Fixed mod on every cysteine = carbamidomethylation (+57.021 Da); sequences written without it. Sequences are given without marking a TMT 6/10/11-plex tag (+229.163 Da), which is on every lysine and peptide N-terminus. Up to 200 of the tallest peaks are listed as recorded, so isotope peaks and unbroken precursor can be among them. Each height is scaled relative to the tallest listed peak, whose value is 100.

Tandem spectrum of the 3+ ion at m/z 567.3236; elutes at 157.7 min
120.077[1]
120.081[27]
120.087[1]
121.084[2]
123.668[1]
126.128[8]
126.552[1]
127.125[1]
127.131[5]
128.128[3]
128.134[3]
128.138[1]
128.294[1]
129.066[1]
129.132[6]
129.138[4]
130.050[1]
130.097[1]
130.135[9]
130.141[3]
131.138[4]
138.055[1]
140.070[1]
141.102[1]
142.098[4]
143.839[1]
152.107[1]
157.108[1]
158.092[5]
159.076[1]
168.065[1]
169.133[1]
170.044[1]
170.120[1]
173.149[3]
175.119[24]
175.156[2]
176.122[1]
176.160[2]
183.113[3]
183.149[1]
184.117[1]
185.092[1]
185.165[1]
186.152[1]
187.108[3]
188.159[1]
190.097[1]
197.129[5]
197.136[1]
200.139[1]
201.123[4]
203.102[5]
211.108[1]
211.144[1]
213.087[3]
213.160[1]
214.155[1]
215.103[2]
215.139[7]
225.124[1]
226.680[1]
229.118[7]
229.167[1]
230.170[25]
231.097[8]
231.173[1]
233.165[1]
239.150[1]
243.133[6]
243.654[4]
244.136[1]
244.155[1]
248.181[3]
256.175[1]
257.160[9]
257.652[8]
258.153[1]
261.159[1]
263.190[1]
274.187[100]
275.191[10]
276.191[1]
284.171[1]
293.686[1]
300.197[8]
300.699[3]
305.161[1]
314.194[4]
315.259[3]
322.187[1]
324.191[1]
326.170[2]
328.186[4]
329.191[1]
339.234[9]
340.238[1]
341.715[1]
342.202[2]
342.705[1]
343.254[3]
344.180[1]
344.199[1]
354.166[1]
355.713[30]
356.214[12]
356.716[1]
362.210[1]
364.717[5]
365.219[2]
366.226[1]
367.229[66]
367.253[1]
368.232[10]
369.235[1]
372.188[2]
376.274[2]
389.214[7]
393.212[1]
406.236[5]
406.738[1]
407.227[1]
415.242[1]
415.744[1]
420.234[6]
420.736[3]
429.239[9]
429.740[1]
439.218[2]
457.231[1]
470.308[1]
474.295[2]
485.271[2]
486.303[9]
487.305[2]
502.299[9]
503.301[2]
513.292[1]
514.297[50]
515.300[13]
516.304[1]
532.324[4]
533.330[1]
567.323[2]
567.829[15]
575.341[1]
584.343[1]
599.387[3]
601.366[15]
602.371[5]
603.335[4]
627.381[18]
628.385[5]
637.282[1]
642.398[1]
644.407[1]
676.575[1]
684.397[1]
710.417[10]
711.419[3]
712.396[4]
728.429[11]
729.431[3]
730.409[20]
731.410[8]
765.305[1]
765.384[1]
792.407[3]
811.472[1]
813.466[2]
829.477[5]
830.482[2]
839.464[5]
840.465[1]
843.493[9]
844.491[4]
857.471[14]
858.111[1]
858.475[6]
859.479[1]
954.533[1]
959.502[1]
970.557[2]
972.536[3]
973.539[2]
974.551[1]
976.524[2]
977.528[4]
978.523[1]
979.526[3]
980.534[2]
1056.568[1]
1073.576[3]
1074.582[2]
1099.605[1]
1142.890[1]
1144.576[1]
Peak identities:
y1 +R 175.119
y2 +V 274.187
y3 +D 389.214
y4 +L 502.299
y5 +V 601.366
y6 +E 730.409
y7 +I 843.493
y8 +E 972.536
y9 +T 1073.576
b1 +H 367.229
b2 +F 514.297
b2^2 257.652
b3 +L 627.381
b3^2 314.194
b4 +T 728.429
b4^2 364.717
b5 +E 857.471
b5^2 429.239
b6 +I 970.557
b7 +E 1099.605
y1-H2O 157.108
y1-NH3 158.092
y2-H2O 256.175
y2-NH3 257.160
y3-NH3 372.188
y4-NH3 485.271
y5-NH3 584.343
y6-H2O 712.396
y8-H2O 954.533
b4-H2O 710.417
b4-H2O^2 355.713
b5-H2O 839.464
b5-H2O^2 420.234
a1 339.234
a2 486.303
a3 599.387
a5 829.477
prec^3 567.323
internal VL-CO 185.165
internal DV-CO 187.108
internal LT-H2O 197.129
internal EV-CO 201.123
internal TE-CO 203.102
internal EV-H2O 211.108
internal TE-H2O 213.087
internal VL 213.160
internal DV 215.103
internal LT 215.139
internal EI-H2O 225.124
internal EV 229.118
internal TE 231.097
internal FL-CO 233.165
internal EI 243.133
internal FL 261.159
internal IEV-H2O 324.191
internal LTE-H2O 326.170
internal VLD 328.186
internal IEV 342.202
internal LTE 344.180
internal FLT-H2O 344.199
internal FLT 362.210
internal EVLD 457.231
immonium F 120.081
intact tag 230.170
reporter ion 126.128
reporter ion 127.125
reporter ion 127.131
reporter ion 128.128
reporter ion 128.134
reporter ion 128.138
reporter ion 129.132
reporter ion 129.138
reporter ion 130.135
reporter ion 130.141
reporter ion 131.138
immonium F iso1 121.084
y1 iso1 176.122
intact tag iso1 231.173
internal EI iso1 244.136
b2^2 iso1 258.153
y2 iso1 275.191
internal VLD iso1 329.191
a1 iso1 340.238
b4-H2O^2 iso1 356.214
b4-H2O^2 iso2 356.716
b4^2 iso1 365.219
b1 iso1 368.232
b1 iso2 369.235
b5-H2O^2 iso1 420.736
b5^2 iso1 429.740
a2 iso1 487.305
y4 iso1 503.301
b2 iso1 515.300
b2 iso2 516.304
y5 iso1 602.371
b3 iso1 628.385
b4-H2O iso1 711.419
b4 iso1 729.431
y6 iso1 731.410
a5 iso1 830.482
b5-H2O iso1 840.465
y7 iso1 844.491
b5 iso1 858.475
b5 iso2 859.479
y8 iso1 973.539
y8 iso2 974.551
y9 iso1 1074.582
Shortlist:
  HFLTEIEVLDVR: 0.99
Modified residues: only the fixed ones | Elemental formula: C75[13C]4H127N18[15N]O22 | Precursor error: -1.1 ppm | Explained intensity: 85% | Bonds covered: 11 of 11 | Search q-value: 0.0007 | Protein match: Protein flightless-1 homolog (FLII, Q13045) | Taxon: Homo sapiens | Measured neutral mass: 1698.949 Da | Termini: one end was not made by the enzyme

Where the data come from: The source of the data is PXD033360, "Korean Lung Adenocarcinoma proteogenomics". This one is from Homo sapiens. The sample: material: lung tissue; clinical group: never-smoker lung adenocarcinoma without EGFR or ALK alteration; extract: tryptic peptides, high-pH reversed-phase fraction, global proteome; fraction: 19. The protease here was trypsin. Run on Q Exactive, fragmented with HCD.